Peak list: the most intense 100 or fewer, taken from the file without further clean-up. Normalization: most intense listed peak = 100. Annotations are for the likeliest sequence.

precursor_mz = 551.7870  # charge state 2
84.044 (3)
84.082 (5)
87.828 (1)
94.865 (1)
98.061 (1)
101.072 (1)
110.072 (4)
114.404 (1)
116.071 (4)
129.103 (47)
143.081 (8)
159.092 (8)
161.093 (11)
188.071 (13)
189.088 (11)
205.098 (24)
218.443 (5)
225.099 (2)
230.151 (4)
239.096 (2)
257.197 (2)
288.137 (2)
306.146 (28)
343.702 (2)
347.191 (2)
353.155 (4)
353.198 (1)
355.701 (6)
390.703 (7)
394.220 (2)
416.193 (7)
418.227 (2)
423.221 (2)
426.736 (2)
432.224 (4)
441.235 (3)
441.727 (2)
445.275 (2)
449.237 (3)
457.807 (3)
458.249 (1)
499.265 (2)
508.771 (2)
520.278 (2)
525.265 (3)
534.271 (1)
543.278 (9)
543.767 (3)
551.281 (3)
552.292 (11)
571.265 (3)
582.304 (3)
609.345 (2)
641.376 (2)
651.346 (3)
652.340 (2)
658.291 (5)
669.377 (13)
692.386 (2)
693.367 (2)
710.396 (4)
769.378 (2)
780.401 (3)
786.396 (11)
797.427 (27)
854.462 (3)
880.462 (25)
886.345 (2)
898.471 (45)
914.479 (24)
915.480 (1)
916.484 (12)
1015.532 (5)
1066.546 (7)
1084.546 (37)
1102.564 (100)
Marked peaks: [(205.098, "y1 +W"), (306.146, "y2 +T"), (571.265, "y4 +HQ"), (658.291, "y5 +S"), (786.396, "y6 +K"), (914.479, "y7 +K"), (1015.532, "y8 +T"), (189.088, "b2 +ST"), (445.275, "b4 +KK"), (669.377, "b6 +SH"), (797.427, "b7 +Q"), (898.471, "b8 +T"), (288.137, "y2-H2O"), (416.193, "y3-H2O"), (769.378, "y6-NH3"), (449.237, "y7-NH3^2+"), (499.265, "y8-H2O^2+"), (651.346, "b6-H2O"), (652.340, "b6-NH3"), (780.401, "b7-NH3"), (390.703, "b7-NH3^2+"), (880.462, "b8-H2O"), (441.235, "b8-NH3^2+"), (161.093, "a2"), (641.376, "a6"), (543.278, "p-NH3^2+"), (1102.564, "p"), (225.099, "internal-SH"), (230.151, "internal-TK"), (257.197, "internal-KK"), (353.155, "internal-SHQ"), (84.044, "imm. Q-NH3"), (84.082, "imm. K-NH3"), (101.072, "imm. Q"), (110.072, "imm. H"), (159.092, "imm. W"), (915.480, "y7 isotope")]
Candidate: STKKSHQTW (prob. 99%)
Mods: none | Formula: C48H75N15O15 | Calculated mass: 1101.5567 Da | Error: +2.5 ppm | Matched intensity: 66% | Source protein: Probable helicase with zinc finger domain (HELZ, P42694) | Protein positions: 273-281 | Stretches of unproven order: none

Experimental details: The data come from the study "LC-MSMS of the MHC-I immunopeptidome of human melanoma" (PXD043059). Derived from Homo sapiens. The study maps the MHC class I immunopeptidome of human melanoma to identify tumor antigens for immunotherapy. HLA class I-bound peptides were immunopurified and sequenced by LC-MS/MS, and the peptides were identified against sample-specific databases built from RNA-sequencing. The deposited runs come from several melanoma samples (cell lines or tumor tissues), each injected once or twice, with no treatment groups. The sample: extract: MHC class I immunoprecipitated peptides. Measurement was carried out with no protease digestion. Data acquired on orbitrap.